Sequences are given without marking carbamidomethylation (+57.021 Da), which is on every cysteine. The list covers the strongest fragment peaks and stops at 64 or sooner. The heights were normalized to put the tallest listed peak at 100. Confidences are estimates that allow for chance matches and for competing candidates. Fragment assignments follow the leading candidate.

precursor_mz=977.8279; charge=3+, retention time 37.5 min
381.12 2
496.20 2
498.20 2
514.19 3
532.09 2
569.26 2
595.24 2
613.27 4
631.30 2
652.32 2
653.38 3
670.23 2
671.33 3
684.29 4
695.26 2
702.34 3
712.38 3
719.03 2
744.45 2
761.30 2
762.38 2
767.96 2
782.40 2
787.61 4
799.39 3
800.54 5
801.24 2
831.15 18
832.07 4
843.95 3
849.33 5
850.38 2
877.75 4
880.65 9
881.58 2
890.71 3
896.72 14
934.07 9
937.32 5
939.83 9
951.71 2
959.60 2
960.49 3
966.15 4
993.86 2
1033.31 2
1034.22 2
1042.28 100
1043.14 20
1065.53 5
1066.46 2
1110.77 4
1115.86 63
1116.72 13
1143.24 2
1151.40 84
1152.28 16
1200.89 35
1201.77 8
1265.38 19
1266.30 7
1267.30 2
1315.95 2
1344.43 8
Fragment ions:
| m/z | ion |
|---|---|
| 1042.28 | y18++ |
| 1151.40 | y20++ |
| 1115.86 | y19++ |
| 1200.89 | y21++ |
| 1265.38 | y22++ |
| 831.15 | y14++ |
| 896.72 | y24+++ |
| 939.83 | y25+++ |
| 934.07 | b17++ |
| 880.65 | y15++ |
| 1344.43 | y24++ |
| 937.32 | y16++ |
| 849.33 | b8+ |
| 1065.53 | y9+ |
| 684.29 | b7-H2O+ |
| 1110.77 | b20++ |
| 787.61 | y13++ |
| 613.27 | b6-H2O+ |
| 514.19 | b5-H2O+ |
| 702.34 | b7+ |
| 712.38 | y6+ |
| 843.95 | y22+++ |
| 631.30 | b6+ |
| 719.03 | y12++ |
| 1066.46 | y9+ 13C |
| 850.38 | b8+ 13C |
Match: DEGTEVAFPLLVSHRSQPQQPSQPQR, confident
PTMs: none
Monoisotopic mass: 2930.4635 Da
Error: -0.5 ppm
Peptide ends: one end was not made by the enzyme

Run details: Sample conditions: run type: standard; material: synthetic tryptic peptide pool. Spectra were acquired by CID fragmentation; the instrument was Orbitrap Fusion ETD. Low-resolution MS/MS; allow 0.5 m/z on fragment masses. The sample consists of synthetic peptides.